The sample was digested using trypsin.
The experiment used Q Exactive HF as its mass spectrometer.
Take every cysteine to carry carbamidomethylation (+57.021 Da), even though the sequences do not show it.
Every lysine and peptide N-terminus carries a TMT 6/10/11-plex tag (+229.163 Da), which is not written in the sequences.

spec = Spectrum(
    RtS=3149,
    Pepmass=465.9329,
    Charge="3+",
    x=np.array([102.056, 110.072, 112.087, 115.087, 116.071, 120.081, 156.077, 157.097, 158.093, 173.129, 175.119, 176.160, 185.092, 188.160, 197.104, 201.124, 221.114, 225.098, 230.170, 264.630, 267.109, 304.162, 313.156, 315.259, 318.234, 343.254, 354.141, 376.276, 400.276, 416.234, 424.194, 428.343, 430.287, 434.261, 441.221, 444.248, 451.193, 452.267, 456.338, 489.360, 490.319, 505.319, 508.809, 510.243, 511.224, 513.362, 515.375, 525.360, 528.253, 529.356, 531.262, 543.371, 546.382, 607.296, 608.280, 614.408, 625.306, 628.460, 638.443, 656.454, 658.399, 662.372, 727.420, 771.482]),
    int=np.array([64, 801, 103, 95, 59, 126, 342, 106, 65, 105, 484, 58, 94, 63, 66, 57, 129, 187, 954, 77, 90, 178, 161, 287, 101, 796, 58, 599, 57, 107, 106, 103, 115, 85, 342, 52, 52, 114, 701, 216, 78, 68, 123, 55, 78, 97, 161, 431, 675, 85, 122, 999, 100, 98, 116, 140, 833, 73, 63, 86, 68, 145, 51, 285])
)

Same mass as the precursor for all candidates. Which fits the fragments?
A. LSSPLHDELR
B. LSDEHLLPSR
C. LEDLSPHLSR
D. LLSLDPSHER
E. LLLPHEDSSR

D, which is LLSLDPSHER.

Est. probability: 99%
Peak assignments:
| m/z | ion |
|---|---|
| 102.056 | imm E |
| 110.072 | imm H |
| 112.087 | imm R-NH3 |
| 157.097 | int(PS-CO) |
| 158.093 | y(1)-NH3 |
| 173.129 | int(LS-CO) |
| 175.119 | y(1) |
| 185.092 | int(PS) |
| 197.104 | int(SH-CO) |
| 201.124 | int(LS) |
| 221.114 | y(3)++ |
| 225.098 | int(SH) |
| 230.170 | tag ion |
| 264.630 | y(4)++ |
| 267.109 | int(HE) |
| 304.162 | y(2) |
| 313.156 | y(5)++ |
| 315.259 | a(1) |
| 343.254 | b(1) |
| 354.141 | int(SHE) |
| 424.194 | y(3)-NH3 |
| 428.343 | a(2) |
| 441.221 | y(3) |
| 451.193 | int(PSHE) |
| 456.338 | b(2) |
| 510.243 | y(4)-H2O |
| 511.224 | y(4)-NH3 |
| 515.375 | a(3) |
| 525.360 | b(3)-H2O |
| 528.253 | y(4) |
| 543.371 | b(3) |
| 607.296 | y(5)-H2O |
| 608.280 | y(5)-NH3 |
| 625.306 | y(5) |
| 628.460 | a(4) |
| 638.443 | b(4)-H2O |
| 656.454 | b(4) |
| 771.482 | b(5) |